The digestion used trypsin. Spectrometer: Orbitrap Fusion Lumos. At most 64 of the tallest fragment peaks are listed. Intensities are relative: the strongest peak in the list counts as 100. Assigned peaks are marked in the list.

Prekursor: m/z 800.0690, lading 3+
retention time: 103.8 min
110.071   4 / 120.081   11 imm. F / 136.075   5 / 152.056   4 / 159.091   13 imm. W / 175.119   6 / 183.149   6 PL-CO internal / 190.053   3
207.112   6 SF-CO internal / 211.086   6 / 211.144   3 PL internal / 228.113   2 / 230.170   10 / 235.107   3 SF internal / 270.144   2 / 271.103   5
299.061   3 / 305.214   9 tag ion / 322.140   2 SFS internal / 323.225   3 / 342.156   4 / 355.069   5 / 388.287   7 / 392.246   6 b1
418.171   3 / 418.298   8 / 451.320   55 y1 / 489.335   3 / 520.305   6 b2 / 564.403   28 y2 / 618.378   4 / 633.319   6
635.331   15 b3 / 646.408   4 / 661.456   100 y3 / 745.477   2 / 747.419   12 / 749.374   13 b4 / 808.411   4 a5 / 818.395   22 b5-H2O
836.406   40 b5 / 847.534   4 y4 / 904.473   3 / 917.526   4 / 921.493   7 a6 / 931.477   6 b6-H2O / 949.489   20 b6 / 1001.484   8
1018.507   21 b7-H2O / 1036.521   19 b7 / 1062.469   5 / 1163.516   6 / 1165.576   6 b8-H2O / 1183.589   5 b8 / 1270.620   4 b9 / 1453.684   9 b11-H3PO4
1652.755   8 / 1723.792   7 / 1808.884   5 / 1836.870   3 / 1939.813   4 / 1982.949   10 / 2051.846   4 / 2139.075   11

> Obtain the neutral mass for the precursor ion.
In daltons, 2397.185, from (m/z − 1.00728) × 3.

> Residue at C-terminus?
Lysine (K)

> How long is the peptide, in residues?
Length: 15 residues.

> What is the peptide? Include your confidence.
[TMTpro]-SQDNSISFSNS[Phospho]WPLK[TMTpro]
Confidence: probable, 90%
Competing matches: [TMTpro]-SQDNSISFS[Phospho]NSWPLK[TMTpro] [unlikely, 5%]
Too few site-determining ions to place the modification firmly.

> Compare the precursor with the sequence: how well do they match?
Theoretical m/z = 800.0694, thus error = -0.5 ppm.

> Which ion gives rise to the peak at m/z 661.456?
The identity of the m/z 661.456 peak is y3: the last 3 residues (PLK), charge 1+.

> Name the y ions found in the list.
y1, y2, y3 and y4.